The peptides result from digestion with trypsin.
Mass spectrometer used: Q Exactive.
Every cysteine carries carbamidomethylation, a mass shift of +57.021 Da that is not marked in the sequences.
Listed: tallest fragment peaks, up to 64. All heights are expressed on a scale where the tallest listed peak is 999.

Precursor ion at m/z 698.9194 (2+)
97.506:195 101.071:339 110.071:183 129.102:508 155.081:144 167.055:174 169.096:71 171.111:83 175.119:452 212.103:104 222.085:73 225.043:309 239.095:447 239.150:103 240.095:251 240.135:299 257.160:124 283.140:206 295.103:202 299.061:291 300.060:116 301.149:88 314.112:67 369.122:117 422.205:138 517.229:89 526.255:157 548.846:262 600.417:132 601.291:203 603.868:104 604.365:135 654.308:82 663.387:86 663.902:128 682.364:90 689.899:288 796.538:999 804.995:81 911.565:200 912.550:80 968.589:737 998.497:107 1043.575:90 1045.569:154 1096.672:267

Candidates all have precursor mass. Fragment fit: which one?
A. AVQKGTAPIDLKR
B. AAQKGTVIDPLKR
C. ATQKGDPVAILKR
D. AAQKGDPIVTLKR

C, peptide ATQKGDPVAILKR. How many b and y ions match? 3 for A, 2 for B, 9 for C and 2 for D.

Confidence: 0.99
Fragment ions: y(7) 796.538 | y(9) 968.589 | y(1) 175.119 | immonium Q 101.071 | y(10) 1096.672 | y(10) 2+ 548.846 | b(3)-H2O 283.140 | b(6) 601.291 | y(8) 911.565 | b(2)-H2O 155.081 | y(11)-NH3 2+ 604.365 | y(5) 600.417 | internal QK 257.160 | y(11)-H2O 2+ 603.868 | b(3) 301.149 | internal VA 171.111